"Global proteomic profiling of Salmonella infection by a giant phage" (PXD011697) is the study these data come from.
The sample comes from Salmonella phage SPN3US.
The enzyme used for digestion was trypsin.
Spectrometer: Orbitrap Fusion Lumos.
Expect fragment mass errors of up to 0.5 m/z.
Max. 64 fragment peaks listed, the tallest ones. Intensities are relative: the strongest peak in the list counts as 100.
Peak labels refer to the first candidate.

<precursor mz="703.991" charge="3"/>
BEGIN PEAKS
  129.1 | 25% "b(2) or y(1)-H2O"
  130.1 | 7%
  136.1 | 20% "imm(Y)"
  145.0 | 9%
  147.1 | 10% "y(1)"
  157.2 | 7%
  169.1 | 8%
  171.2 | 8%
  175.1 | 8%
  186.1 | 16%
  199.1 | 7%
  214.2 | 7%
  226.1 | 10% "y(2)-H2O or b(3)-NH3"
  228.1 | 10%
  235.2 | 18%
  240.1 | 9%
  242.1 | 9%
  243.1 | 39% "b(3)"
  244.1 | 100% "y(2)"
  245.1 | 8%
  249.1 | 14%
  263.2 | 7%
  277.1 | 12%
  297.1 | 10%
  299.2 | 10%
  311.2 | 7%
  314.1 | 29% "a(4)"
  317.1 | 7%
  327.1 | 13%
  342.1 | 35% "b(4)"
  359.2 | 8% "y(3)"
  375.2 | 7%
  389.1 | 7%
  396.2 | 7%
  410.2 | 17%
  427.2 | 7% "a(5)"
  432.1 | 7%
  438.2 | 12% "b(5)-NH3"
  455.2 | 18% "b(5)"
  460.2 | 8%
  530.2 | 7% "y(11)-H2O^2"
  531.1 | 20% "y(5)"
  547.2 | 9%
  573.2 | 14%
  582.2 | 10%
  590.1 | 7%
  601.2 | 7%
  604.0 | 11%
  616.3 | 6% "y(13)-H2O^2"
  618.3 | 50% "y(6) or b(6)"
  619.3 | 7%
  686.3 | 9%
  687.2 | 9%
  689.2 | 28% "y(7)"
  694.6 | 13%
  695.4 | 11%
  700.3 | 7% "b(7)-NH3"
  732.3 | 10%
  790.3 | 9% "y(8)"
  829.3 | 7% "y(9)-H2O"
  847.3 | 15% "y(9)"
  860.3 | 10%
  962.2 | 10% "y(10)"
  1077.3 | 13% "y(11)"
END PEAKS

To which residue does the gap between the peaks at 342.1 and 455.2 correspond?
Gap of 113.1 observed, consistent with residue mass 113.1 for leucine or isoleucine (L/I).

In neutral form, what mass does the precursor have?
By the relation M = (m/z − 1.00728) × 3, M is 2108.951 Da.

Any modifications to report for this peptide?
No, there is none to report.

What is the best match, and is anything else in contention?
GANVLYVGSTADDGTASGDDPK (confidence 99%)

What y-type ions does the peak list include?
y1, y2, y3, y5, y7, y8, y9, y10 and y11.

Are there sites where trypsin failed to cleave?
None were missed.